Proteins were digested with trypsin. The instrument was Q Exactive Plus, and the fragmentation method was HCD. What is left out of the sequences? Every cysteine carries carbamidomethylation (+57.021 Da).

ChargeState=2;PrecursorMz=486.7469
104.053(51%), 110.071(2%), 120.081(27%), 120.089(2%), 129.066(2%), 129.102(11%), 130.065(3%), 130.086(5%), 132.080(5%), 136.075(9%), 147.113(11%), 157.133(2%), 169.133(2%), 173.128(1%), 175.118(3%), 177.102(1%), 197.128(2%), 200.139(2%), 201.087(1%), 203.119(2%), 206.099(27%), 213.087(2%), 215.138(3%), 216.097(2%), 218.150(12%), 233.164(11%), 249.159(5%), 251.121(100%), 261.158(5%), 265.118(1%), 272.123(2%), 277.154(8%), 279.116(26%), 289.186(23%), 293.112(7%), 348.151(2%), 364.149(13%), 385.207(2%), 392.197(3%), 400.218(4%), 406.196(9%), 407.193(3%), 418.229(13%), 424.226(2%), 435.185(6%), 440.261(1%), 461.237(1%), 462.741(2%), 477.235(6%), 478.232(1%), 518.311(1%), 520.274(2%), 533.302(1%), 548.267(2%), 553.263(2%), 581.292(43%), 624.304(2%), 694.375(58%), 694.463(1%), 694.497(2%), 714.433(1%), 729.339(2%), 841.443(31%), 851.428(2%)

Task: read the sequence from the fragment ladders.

From precursor m/z 486.7469 and charge 2+, the neutral mass comes to 971.479 Da.

y ions read from the C-terminal end; the starting point is water plus a proton (19.018):
y1 147.113: +128.095 = K
y2 218.150: +71.037 = A
y3 289.186: +71.036 = A
y4 418.229: +129.043 = E
y5 581.292: +163.063 = Y
y6 694.375: +113.083 = L/I
y7 841.443: +147.068 = F
Last y ion to whole peptide (MH+): 131.04 = M

b series, reading in from the N-terminus, initial value a proton (1.007):
b2 279.116: +278.109 = a mass that would fit D + Y, or F + M
b3 392.197: +113.081 = L/I

So the match is MFIYEAAK, and its mass works out to 971.479 Da. The ladders do not distinguish L from I.

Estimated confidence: very strong
Annotation: 147.113 (y1) | 218.150 (y2) | 289.186 (y3) | 418.229 (y4) | 581.292 (y5) | 694.375 (y6) | 841.443 (y7) | 279.116 (b2) | 392.197 (b3) | 129.102 (y1-H2O) | 130.086 (y1-NH3) | 200.139 (y2-H2O) | 400.218 (y4-H2O) | 251.121 (a2) | 478.232 (p-NH3²⁺) | 201.087 (internal-EA) | 233.164 (internal-FI-CO) | 249.159 (internal-IY-CO) | 261.158 (internal-FI) | 265.118 (internal-YE-CO) | 272.123 (internal-EAA) | 277.154 (internal-IY) | 293.112 (internal-YE) | 364.149 (internal-YEA) | 406.196 (internal-IYE) | 424.226 (internal-FIY) | 435.185 (internal-YEAA) | 477.235 (internal-IYEA) | 553.263 (internal-FIYE) | 104.053 (imm M) | 120.081 (imm F) | 136.075 (imm Y)